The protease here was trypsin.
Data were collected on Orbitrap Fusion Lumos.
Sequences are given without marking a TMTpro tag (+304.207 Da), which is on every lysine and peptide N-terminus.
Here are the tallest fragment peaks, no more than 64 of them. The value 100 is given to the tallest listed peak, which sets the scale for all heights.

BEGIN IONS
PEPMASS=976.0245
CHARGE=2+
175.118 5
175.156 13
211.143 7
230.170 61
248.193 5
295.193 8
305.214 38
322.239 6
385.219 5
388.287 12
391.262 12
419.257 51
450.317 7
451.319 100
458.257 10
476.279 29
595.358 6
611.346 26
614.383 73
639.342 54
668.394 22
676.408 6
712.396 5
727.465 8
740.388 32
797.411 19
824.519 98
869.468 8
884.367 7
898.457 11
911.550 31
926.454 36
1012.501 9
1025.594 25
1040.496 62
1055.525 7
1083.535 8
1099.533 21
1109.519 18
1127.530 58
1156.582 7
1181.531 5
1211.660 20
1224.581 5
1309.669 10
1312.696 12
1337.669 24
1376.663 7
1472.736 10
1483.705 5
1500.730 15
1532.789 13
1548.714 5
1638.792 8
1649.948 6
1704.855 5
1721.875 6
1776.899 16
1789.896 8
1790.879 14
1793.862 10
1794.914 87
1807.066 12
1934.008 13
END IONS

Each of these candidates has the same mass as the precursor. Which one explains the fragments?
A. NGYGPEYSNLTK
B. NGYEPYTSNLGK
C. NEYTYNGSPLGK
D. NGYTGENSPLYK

Candidate D, NGYTGENSPLYK. Matched b and y ions per candidate: 7 for A, 7 for B, 4 for C and 20 for D.

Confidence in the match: 0.99
Peak identities:
451.319 y1
614.383 y2
727.465 y3
824.519 y4
911.550 y5
1025.594 y6
1211.660 y8
1312.696 y9
1532.789 y11
419.257 b1
476.279 b2
639.342 b3
740.388 b4
797.411 b5
926.454 b6
1040.496 b7
1127.530 b8
1224.581 b9
1337.669 b10
1500.730 b11
1109.519 b8-H2O
1483.705 b11-NH3
391.262 a1
611.346 a3
712.396 a4
898.457 a6
1012.501 a7
1099.533 a8
1309.669 a10
1472.736 a11
211.143 int(PL)
305.214 cleaved tag